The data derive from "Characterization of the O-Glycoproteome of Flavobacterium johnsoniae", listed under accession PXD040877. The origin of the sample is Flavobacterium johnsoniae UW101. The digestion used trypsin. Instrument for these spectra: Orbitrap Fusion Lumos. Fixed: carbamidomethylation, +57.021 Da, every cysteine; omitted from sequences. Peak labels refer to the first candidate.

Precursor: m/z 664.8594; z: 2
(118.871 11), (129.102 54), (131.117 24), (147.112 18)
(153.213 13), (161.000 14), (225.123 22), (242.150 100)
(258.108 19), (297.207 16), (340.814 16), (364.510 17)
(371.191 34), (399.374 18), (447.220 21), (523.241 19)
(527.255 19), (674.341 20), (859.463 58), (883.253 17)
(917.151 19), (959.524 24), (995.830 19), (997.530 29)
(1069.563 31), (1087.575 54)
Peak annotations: 147.112 (y1 +K), 447.220 (y4 +DAN), 674.341 (y6 +NI), 859.463 (y8 +GK), 1087.575 (y10 +EV), 242.150 (b2 +LQ), 371.191 (b3 +E), 997.530 (b9), 129.102 (y1-H2O), 1069.563 (y10-H2O), 225.123 (b2-NH3), 258.108 (int. QE)
Sequence: LQEVGKNIDANK (very strong)
Formula: C56H97N17O20
Monoisotopic mass: 1327.7096 Da
Error: -4.0 ppm
Bond coverage: 7 of 11
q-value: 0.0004
Neutral mass: 1327.704 Da